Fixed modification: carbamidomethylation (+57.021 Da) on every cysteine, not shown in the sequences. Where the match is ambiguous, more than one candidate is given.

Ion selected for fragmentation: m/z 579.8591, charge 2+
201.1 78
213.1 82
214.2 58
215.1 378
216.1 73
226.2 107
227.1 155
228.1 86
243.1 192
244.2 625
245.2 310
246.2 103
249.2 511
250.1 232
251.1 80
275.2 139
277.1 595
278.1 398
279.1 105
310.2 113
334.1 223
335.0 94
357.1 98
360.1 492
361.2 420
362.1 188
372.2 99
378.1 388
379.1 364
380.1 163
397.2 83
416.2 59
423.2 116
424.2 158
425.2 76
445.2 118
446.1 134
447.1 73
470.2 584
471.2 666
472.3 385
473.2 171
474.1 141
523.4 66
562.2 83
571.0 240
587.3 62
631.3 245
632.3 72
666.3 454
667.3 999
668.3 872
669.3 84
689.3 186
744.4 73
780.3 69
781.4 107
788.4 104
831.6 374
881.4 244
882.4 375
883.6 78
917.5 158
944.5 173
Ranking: {"LTISLGALDKK": "90%"}
Chemical formula: C52H95N13O16 | Calculated monoisotopic mass: 1157.7020 Da | Mass error: +1.4 ppm | Bonds covered: 6 of 10 | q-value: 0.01 | Source protein: Sporulation kinase D (kinD, O31671) | Protein positions: 425-435 | Organism: Bacillus subtilis | Measured neutral mass: 1157.704 Da | Order not shown by the fragments: G6-D9
Labelled peaks: 275.2 is y2; 631.3 is y6; 744.4 is y7; 831.6 is y8; 416.2 is y8++; 944.5 is y9; 523.4 is y10++; 215.1 is b2; 372.2 is y3-H2O; 310.2 is b3-H2O; 397.2 is b4-H2O; 571.0 is p-H2O++; 632.3 is y6 iso1

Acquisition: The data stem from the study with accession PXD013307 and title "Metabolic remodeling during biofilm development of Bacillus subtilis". Derived from Bacillus subtilis subsp. subtilis NCIB 3610 = ATCC 6051 = DSM 10. Sample conditions: strain: NCIB 3610; material: pellicle biofilm cells; time: 32 h. Proteins were proteolysed with trypsin. Dissociation method: HCD. Fragments were measured at unit resolution, so match them within 0.5 m/z.